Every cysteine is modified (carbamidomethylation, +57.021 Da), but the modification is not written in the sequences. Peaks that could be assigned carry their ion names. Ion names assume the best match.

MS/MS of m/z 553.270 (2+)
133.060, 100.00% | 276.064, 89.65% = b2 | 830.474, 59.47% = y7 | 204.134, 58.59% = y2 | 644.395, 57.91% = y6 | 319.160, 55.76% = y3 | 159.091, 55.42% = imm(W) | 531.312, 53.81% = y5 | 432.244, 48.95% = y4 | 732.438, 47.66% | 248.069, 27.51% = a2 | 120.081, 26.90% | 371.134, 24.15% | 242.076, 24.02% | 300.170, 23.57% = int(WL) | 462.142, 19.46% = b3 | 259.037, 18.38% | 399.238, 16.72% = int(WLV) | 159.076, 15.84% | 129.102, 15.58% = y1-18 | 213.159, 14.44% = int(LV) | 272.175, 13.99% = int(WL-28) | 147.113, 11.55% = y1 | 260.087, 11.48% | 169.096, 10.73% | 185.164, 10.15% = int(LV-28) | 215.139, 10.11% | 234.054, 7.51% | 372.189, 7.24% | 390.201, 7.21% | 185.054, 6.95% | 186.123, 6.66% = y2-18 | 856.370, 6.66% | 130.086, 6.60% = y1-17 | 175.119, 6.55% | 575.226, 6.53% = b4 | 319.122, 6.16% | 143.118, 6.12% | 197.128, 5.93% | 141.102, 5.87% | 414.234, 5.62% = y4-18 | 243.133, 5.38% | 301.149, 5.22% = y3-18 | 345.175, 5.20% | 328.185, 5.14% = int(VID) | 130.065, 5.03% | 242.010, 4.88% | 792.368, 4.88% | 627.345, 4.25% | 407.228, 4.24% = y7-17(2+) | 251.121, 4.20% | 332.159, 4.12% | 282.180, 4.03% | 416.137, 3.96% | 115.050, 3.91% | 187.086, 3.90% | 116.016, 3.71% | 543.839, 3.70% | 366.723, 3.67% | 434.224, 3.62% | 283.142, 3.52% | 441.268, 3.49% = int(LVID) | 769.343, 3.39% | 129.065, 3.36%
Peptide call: DCWLVIDGK (very strong)
Elemental formula: C49H76N12O15S | Explained intensity: 61% | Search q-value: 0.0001 | Protein match: Cytochrome b5 heme-binding domain-containing protein (AXG93_2423s1080, A0A176VQE7) | Species: Marchantia polymorpha

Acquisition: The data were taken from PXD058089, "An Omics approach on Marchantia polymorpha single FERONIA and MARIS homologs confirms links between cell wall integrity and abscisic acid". The biological source of the sample is Marchantia polymorpha. Recorded for this sample: run type: fraction series; material: thallus with rhizoids; pooled conditions: Tak-1, Tak-2, Mpfer-1, Mpmri-1; extract: strong cation exchange fractionation; fraction: SCX fraction 5. The protease used was trypsin. Instrument: Q Exactive Plus (fragmentation by HCD).